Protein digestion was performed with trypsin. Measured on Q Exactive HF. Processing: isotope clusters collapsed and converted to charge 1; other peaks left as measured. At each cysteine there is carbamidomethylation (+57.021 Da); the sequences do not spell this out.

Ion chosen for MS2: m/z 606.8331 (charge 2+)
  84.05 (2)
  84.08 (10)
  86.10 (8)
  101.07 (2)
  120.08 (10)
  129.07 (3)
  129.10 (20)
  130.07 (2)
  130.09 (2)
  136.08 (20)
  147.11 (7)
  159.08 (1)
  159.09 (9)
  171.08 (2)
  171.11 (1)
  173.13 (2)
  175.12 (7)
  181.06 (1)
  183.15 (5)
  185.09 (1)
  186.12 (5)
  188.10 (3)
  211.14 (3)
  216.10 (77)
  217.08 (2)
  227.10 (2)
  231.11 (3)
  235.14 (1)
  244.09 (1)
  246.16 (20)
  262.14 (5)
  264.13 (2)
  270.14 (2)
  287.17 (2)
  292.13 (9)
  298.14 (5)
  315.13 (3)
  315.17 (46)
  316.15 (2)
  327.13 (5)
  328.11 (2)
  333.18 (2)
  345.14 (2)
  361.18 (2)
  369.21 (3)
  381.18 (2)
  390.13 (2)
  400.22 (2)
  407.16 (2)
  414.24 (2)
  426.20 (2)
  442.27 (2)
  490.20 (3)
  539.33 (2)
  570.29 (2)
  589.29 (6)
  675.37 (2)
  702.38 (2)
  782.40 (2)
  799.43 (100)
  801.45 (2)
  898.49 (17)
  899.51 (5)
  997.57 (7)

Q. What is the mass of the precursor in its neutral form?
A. It is 1211.652 Da, since (m/z − 1.00728) × 2 gives that value.

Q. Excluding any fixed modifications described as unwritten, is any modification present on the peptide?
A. Modifications to report: none.

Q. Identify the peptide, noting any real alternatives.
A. TNVVPIVEDAR - 0.99

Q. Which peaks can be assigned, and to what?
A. 175.12 -> y1+, 246.16 -> y2+, 361.18 -> y3+, 589.29 -> y5+, 702.38 -> y6+, 799.43 -> y7+, 400.22 -> y7++, 898.49 -> y8+, 997.57 -> y9+, 216.10 -> b2+, 315.17 -> b3+, 414.24 -> b4+, 782.40 -> y7-NH3+, 298.14 -> b3-NH3+, 188.10 -> a2+, 287.17 -> a3+, 183.15 -> internal PI-CO, 211.14 -> internal PI, 84.05 -> Imm-E-H2O, 86.10 -> Imm-L/I